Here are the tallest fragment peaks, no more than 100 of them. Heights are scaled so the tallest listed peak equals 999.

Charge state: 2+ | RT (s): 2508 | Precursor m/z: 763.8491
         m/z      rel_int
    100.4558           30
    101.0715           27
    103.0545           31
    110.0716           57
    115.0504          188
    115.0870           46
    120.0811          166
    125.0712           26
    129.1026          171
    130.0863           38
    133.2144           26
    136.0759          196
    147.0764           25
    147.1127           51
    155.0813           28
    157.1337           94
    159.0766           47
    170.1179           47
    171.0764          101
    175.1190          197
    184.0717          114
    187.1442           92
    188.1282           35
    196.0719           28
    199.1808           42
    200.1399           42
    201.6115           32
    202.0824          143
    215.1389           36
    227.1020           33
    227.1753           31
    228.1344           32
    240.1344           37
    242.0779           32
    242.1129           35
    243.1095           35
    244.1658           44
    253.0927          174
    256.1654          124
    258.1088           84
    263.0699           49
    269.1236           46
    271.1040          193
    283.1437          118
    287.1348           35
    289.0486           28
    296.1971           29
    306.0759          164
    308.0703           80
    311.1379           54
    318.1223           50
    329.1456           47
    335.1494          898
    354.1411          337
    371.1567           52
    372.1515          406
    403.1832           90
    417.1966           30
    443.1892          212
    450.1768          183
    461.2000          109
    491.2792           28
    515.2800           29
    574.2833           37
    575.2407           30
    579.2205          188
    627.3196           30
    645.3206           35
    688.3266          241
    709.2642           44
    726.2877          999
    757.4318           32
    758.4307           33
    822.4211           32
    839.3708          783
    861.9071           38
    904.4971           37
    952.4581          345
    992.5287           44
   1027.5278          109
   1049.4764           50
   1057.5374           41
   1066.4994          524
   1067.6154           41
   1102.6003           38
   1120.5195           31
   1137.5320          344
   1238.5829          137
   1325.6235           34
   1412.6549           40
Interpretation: [Carbamyl]-ASSTANLIFEDC[Carbamidomethyl]R (prob. 90%)
Modified residues: carbamylation on the N-terminus and carbamidomethylation on C12
Bond coverage: 12 of 12
Protein: Short-chain specific acyl-CoA dehydrogenase, mitochondrial (Acads, Q07417)
Taxon: Mus musculus
Precursor neutral mass: 1525.684 Da
Order not shown by the fragments: none
Peak annotations: y5 at 726.2877 | y2 at 335.1494 | y6 at 839.3708 | y8 at 1066.4994 | b4-18 at 372.1515 | y7 at 952.4581 | y9 at 1137.5320 | b7 at 688.3266 | b5-18 at 443.1892 | y1 at 175.1190 | b3-18 at 271.1040 | b1 at 115.0504 | y4 at 579.2205 | y3 at 450.1768 | F immonium at 120.0811 | b2 at 202.0824 | y10 at 1238.5829 | b2-18 at 184.0717 | b5 at 461.2000 | y8-17 at 1049.4764 | y2-17 at 318.1223 | internal TAN-18 at 269.1236 | y5-17 at 709.2642 | internal NL-28 at 200.1399 | internal LI-28 at 199.1808 | y12 at 1412.6549 | internal TAN at 287.1348 | y11 at 1325.6235 | internal NL at 228.1344 | internal LI at 227.1753 | y9-17 at 1120.5195 | b6 at 575.2407

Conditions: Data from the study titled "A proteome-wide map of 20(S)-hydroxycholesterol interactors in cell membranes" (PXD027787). The sample is from Mus musculus. The sample: strain: NIH3T3; material: cell lysate; extract: biotinylated 20(S)-hydroxycholesterol probe pulldown. Proteins were digested with trypsin. The data were collected using HCD fragmentation.